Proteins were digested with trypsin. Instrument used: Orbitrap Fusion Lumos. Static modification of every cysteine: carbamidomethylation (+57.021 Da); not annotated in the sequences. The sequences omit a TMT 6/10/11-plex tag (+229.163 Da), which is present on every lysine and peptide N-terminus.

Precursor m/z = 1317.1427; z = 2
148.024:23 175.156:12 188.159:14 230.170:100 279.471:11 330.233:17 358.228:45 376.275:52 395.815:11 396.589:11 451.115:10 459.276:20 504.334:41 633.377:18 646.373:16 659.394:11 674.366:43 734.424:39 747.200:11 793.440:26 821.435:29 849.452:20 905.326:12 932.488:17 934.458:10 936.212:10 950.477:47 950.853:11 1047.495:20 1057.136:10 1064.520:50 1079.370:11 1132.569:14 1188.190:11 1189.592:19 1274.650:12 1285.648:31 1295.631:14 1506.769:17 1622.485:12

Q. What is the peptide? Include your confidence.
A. QTTNFENPIYAEM(ox)DTEQK
Confidence: 99%

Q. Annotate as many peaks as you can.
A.
376.28 → y1
504.33 → y2
633.38 → y3
734.42 → y4
849.45 → y5
358.23 → b1
459.28 → b2
674.37 → b4
821.44 → b5
950.48 → b6
1064.52 → b7
1274.65 → b9
932.49 → y6-CH4SO
1132.57 → y8-CH4SO
1295.63 → y9-CH4SO
1047.50 → b7-NH3
330.23 → a1
646.37 → a4
793.44 → a5
230.17 → whole tag

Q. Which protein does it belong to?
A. Low-density lipoprotein receptor-related protein 2 (Lrp2, A2ARV4), residues 4597 to 4614.